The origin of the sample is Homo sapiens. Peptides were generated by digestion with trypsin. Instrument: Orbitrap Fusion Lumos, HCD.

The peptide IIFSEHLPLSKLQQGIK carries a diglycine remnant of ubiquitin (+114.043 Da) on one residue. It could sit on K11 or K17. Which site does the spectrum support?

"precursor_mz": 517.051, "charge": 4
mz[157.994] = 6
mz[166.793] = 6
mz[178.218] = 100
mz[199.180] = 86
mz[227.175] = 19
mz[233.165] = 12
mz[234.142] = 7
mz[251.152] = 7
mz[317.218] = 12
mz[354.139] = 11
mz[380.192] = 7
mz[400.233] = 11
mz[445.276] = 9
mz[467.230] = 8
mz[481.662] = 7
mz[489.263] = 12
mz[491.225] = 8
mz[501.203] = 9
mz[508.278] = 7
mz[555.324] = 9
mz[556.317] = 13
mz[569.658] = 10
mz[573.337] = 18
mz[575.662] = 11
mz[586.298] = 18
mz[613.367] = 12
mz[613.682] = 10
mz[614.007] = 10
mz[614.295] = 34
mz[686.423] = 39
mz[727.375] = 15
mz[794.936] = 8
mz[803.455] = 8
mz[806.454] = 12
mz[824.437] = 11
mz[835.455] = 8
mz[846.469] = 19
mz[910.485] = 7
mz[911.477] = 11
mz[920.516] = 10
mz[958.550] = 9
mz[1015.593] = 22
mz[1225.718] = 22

With the modification at K11, the peptide reads IIFSEHLPLSK(gg)LQQGIK. Looking at y3 at 317.218, y5 at 573.337 and y6 at 686.423, the match is with K11, not with K17.

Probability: 99%
Peak identities: 199.180 a2, 227.175 b2, 251.152 int. HL, 317.218 y3, 354.139 int. SEH, 380.192 int. EHL, 445.276 y4, 556.317 y5-NH3, 573.337 y5, 613.367 y10++, 613.682 y15+++, 686.423 y6, 727.375 b6, 846.469 y14++, 1015.593 y8, 1225.718 y10